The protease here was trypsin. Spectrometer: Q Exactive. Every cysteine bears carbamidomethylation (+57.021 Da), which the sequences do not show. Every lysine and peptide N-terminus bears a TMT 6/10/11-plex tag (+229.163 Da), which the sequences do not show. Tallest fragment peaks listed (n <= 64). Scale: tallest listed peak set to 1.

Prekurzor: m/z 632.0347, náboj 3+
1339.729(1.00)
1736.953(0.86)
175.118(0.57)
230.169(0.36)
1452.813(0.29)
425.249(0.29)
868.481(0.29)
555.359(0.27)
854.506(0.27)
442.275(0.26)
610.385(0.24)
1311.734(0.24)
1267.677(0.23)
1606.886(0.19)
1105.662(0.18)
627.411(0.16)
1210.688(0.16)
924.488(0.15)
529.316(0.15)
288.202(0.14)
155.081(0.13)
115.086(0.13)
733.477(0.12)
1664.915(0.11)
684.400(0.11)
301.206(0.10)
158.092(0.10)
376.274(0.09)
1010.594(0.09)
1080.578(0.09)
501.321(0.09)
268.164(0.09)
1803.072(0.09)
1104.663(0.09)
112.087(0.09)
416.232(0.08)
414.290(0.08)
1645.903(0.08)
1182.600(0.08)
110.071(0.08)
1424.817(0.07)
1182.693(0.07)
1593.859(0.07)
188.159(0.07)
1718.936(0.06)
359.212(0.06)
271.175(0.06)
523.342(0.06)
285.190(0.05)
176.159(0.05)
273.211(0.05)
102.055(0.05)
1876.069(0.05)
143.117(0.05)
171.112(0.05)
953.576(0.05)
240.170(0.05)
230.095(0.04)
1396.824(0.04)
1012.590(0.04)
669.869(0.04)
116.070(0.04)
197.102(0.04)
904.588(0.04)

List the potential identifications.
- AIGRPCGVGLEIPGLR (0.99)

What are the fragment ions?
102.055 [imm. E]; 112.087 [imm. R-NH3]; 143.117 [int. IG-CO]; 155.081 [int. PG]; 158.092 [y1-NH3]; 171.112 [int. IG]; 175.118 [y1]; 230.169 [tag ion]; 268.164 [int. IPG]; 271.175 [y2-NH3]; 273.211 [a1]; 288.202 [y2]; 301.206 [b1]; 414.290 [b2]; 425.249 [y4-NH3]; 442.275 [y4]; 555.359 [y5]; 610.385 [b4-NH3]; 627.411 [b4]; 684.400 [y6]; 854.506 [y8]; 924.488 [b7-NH3]; 953.576 [y9]; 1010.594 [y10]; 1080.578 [b9-NH3]; 1182.693 [a10]; 1210.688 [b10]; 1267.677 [y12]; 1311.734 [a11]; 1339.729 [b11]; 1424.817 [a12]; 1452.813 [b12]; 1606.886 [b14]

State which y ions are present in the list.
y1, y2, y4, y5, y6, y8, y9, y10 and y12.

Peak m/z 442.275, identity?
Ion y4 is the peak at m/z 442.275: the last 4 residues (PGLR), charge 1+.